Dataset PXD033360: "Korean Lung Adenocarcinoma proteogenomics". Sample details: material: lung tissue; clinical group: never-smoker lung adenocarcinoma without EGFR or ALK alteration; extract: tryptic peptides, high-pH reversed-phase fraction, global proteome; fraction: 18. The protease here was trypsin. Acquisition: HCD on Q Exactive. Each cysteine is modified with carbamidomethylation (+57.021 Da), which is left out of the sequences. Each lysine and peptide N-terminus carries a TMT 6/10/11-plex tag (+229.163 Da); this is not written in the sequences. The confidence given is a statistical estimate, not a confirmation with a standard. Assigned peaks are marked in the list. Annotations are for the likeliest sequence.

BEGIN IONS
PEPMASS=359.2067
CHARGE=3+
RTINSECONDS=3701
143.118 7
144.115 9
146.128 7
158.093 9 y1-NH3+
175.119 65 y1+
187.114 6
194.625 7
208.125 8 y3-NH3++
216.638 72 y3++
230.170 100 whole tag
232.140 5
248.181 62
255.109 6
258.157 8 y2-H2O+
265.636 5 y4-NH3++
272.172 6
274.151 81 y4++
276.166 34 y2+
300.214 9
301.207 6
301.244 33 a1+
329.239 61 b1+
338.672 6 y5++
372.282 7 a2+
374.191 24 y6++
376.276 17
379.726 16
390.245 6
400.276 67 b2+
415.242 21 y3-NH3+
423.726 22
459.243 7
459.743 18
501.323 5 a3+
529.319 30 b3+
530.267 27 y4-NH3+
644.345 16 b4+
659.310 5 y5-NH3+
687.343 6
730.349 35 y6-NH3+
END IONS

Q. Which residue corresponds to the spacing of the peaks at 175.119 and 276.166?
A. Subtraction gives 101.047, which matches the residue mass of threonine (T) (101.048).

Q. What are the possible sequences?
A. VAEDRTR
Match probability: 99%
Could also be: none